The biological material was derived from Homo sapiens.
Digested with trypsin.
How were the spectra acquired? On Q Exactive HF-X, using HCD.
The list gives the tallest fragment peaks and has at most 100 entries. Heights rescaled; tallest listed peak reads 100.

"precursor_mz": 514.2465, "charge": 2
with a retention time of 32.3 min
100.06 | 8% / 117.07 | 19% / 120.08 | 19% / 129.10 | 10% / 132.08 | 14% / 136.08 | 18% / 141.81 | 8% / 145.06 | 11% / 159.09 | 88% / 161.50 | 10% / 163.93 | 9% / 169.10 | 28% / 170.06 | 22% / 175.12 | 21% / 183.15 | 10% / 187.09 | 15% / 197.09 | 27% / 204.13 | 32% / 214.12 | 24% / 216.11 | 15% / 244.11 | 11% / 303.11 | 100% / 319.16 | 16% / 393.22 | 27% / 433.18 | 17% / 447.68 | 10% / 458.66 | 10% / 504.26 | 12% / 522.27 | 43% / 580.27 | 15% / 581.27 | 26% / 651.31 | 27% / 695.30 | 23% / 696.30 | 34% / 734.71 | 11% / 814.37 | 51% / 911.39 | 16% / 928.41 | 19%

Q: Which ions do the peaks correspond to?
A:
ion	m/z
y1 +R	175.12
y3 +FA	393.22
y4 +E	522.27
y5 +E	651.31
y6 +Y	814.37
y7 +N	928.41
b2 +VN	214.12
y4-H2O	504.26
y7-NH3	911.39
b2-NH3	197.09
imm F	120.08
imm Y	136.08

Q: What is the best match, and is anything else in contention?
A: VNYEEFAR (prob. 99%)

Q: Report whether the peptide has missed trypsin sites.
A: None present.